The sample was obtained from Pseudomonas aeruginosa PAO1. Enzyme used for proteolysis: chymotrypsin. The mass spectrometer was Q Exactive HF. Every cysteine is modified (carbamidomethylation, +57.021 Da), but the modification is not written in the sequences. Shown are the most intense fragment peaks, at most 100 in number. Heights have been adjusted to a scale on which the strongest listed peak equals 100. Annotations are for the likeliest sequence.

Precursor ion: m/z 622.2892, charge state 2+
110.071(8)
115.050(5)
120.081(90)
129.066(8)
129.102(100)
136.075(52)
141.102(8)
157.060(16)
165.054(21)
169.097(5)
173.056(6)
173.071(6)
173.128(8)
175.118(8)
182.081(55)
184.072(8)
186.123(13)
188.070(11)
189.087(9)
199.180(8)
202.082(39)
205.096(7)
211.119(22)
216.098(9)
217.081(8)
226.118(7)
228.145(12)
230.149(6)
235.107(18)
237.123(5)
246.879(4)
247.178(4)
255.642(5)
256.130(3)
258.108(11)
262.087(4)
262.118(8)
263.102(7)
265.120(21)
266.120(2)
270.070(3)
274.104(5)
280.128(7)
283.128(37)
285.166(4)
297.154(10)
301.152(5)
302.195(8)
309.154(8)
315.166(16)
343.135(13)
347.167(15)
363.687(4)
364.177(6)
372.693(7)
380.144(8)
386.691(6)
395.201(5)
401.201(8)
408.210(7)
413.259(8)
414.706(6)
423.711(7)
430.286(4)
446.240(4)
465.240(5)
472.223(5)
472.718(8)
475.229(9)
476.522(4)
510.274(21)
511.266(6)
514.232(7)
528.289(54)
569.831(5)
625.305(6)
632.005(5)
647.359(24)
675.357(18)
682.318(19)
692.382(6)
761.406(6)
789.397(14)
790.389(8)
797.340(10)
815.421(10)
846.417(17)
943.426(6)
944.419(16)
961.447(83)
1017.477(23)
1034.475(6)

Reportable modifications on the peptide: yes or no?
Nope.

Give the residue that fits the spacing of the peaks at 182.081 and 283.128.
The match is threonine (T): gap 101.047, residue mass 101.048.

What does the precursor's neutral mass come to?
1242.564 Da, obtained as 2 × (m/z − 1.00728).

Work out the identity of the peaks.
  120.081 imm F
  136.075 imm Y
  173.056 int. GD
  182.081 y1
  186.123 int. GK
  189.087 int. DT-CO
  211.119 b2-NH3
  217.081 int. DT
  228.145 b2
  235.107 int. DF-CO
  255.642 b5-H2O^2
  256.130 b5-NH3^2
  262.118 int. FN
  263.102 int. DF
  265.120 y2-H2O
  274.104 int. GDT
  283.128 y2
  285.166 b3
  301.152 int. GKD
  380.144 y3-H2O
  386.691 b7-NH3^2
  395.201 b7^2
  413.259 b4
  414.706 b8-H2O^2
  423.711 b8^2
  472.223 b9-H2O^2
  472.718 b9-NH3^2
  510.274 b5-H2O
  511.266 b5-NH3
  528.289 b5
  647.359 a6
  675.357 b6
  761.406 a7
  789.397 b7
  846.417 b8
  943.426 b9-H2O
  944.419 b9-NH3
  961.447 b9

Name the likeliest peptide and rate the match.
ARGKDFNGDTY, confident, 99%

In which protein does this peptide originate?
Putative 2C-like protein phosphatase (PA4673.14, C6JW52), residues 55 to 65.